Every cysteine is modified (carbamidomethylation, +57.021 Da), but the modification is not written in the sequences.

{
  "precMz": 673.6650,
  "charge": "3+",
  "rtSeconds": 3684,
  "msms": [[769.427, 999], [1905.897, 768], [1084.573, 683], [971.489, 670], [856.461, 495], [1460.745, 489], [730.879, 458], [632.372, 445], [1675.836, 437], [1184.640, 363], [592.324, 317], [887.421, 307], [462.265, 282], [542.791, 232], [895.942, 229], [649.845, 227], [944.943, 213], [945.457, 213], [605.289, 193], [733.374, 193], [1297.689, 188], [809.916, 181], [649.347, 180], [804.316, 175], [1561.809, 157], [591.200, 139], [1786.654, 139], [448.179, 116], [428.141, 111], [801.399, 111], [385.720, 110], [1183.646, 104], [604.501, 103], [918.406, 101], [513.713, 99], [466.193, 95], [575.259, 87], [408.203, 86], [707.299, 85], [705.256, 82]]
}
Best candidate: IDDGGTYNVLDSHGLSISR
Reliability: confident
Next best: n/a
Modifications: none; Molecular formula: C85H135N25O32; Monoisotopic mass: 2017.9705 Da; Error: +1.3 ppm; Backbone bonds with an ion: 14 of 18; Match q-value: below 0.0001; Neutral mass: 2017.973 Da; Stretches of unproven order: G14-L15, S16-R19
Annotated peaks:
462.265 → y4
542.791 → y10++
592.324 → y11++
632.372 → y6
649.347 → y12++
649.845 → y12++ M+1
730.879 → y13++
769.427 → y7
801.399 → y15-NH3++
809.916 → y15++
856.461 → y8
887.421 → y17-NH3++
895.942 → y17++
944.943 → y18-NH3++
971.489 → y9
1084.573 → y10
1183.646 → y11
1297.689 → y12
1460.745 → y13
1561.809 → y14
1675.836 → y16
1905.897 → y18

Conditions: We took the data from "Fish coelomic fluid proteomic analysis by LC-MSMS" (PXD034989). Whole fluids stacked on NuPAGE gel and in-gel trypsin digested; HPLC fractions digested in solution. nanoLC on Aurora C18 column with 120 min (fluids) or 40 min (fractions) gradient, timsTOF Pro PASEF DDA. Peptides were produced with trypsin as the protease. The experiment used timsTOF Pro as its mass spectrometer.